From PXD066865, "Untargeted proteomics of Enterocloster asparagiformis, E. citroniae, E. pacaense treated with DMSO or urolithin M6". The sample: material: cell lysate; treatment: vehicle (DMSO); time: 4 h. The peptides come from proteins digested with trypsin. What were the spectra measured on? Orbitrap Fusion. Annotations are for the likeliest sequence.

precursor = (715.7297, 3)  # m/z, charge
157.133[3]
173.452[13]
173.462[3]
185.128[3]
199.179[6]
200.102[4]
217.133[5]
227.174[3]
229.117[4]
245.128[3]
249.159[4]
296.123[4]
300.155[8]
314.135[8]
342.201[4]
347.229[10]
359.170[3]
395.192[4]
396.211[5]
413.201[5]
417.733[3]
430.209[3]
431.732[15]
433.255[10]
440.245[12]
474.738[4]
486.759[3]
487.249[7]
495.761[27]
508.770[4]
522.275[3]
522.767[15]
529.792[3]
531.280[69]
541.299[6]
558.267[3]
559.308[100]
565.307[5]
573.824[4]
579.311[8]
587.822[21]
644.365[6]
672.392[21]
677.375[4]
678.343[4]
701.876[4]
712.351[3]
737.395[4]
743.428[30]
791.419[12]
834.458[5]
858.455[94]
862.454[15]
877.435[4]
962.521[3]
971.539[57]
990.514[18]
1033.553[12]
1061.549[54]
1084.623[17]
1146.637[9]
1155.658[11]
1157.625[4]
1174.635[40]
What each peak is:
157.133 internal-AL-CO
185.128 internal-AL
199.179 internal-LI-CO
200.102 internal-AQ
217.133 b3++
227.174 internal-LI
229.117 internal-ID
245.128 internal-PF
249.159 a2
296.123 internal-PDT-H2O
300.155 internal-IDA
314.135 internal-PDT
342.201 internal-LID
347.229 y3
359.170 internal-PFN
396.211 b6++
413.201 internal-PDTV
430.209 internal-PFNA
431.732 b7++
433.255 b3
486.759 b8-H2O++
487.249 b8-NH3++
495.761 b8++
522.275 b9-H2O++
522.767 b9-NH3++
531.280 b9++
541.299 y5-H2O
558.267 internal-PFNAQ
559.308 y5
579.311 b10-NH3++
587.822 b10++
644.365 b11++
672.392 y6
677.375 b5
701.876 b12++
737.395 b13++
743.428 y7
791.419 b6
834.458 a7
858.455 y8
862.454 b7
962.521 a8
971.539 y9
990.514 b8
1033.553 a9
1061.549 b9
1084.623 y10
1146.637 a10
1155.658 y11
1174.635 b10
Best hit: LYRPFNAQALIDAIPDTVK
Probability: 0.99
Formula: C99H157N25O28 | Calculated mass: 2144.1630 Da | Mass error: +2.0 ppm | Share of listed intensity explained: 92% | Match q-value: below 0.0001 | Precursor neutral mass: 2144.167 Da